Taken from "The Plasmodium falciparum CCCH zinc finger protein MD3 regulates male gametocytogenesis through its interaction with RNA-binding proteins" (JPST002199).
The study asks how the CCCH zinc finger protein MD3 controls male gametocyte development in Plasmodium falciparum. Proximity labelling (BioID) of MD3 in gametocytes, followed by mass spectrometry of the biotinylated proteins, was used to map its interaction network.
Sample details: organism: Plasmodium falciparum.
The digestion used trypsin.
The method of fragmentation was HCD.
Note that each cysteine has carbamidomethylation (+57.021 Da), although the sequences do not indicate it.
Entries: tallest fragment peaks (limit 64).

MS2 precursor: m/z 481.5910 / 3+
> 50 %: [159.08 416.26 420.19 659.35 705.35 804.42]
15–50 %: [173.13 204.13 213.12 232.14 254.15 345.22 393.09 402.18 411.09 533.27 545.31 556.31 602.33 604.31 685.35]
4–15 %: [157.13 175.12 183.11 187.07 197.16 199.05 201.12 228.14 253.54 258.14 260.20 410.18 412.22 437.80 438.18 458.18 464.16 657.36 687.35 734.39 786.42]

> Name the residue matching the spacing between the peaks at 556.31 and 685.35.
The gap amounts to 129.04; the matching residue is glutamate (E) at residue mass 129.04.

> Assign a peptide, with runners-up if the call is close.
KVNVDEVGGEALGR (prob. 99%)

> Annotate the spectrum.
175.12 is y1, 232.14 is y2, 345.22 is y3, 412.22 is b8-H2O²⁺, 416.26 is y4, 545.31 is y5, 556.31 is b5, 602.33 is y6, 659.35 is y7, 685.35 is b6

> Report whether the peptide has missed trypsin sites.
Count: 1. Location: after K1.

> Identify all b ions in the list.
b5 and b6.

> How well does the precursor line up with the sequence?
The error is -0.9 ppm relative to the theoretical m/z of 481.5914.

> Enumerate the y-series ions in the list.
y1, y2, y3, y4, y5, y6 and y7.